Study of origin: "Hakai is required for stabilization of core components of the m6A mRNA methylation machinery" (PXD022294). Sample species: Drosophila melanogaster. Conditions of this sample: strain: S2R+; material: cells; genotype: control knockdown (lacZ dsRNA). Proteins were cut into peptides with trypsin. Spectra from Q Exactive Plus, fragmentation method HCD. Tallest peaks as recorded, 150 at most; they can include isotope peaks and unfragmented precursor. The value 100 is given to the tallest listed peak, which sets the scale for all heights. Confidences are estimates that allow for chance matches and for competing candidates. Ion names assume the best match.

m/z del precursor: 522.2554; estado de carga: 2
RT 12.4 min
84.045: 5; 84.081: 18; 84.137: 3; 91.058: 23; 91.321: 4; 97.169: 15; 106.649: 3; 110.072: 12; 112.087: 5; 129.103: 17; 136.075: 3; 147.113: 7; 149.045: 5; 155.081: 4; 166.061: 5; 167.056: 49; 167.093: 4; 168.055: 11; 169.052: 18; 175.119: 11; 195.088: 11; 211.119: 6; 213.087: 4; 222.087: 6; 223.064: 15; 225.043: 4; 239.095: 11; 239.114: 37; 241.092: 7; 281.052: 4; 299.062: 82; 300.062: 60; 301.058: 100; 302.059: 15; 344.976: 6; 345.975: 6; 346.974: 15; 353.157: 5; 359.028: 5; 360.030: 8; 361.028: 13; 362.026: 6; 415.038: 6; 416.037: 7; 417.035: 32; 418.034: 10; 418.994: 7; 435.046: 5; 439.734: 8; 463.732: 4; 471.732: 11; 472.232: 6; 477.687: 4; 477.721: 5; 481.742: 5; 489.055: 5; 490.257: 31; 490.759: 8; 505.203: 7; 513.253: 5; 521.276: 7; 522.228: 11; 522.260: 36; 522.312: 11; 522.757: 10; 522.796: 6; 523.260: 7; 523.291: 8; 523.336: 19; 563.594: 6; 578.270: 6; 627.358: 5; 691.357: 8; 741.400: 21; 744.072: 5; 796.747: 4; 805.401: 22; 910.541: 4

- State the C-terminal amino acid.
  Arginine (R)

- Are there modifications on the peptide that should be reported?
  Yes, as follows: oxidation on M7.

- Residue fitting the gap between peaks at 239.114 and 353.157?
  The distance between the peaks is 114.043, which fits the residue mass of asparagine (N), 114.043.

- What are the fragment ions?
  175.119: y1
578.270: y4
691.357: y5
805.401: y6
471.732: y7^2
239.114: b2
353.157: b3
627.358: y5-CH4SO
741.400: y6-CH4SO
439.734: y7-CH4SO^2
211.119: a2
490.257: precursor-CH4SO^2
513.253: precursor-H2O^2
522.260: precursor^2
84.045: imm Q-NH3
110.072: imm H
112.087: imm R-NH3
472.232: y7^2 M+1
490.759: precursor-CH4SO^2 M+1
522.757: precursor^2 M+1
523.260: precursor^2 M+2

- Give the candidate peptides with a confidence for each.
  {"THNLQQM(+15.99)R": "99%"}

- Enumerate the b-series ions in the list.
  b2 and b3.

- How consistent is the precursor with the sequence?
  Calculated m/z 522.2562 implies an error of -1.5 ppm.

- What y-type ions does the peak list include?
  y1, y4, y5, y6 and y7.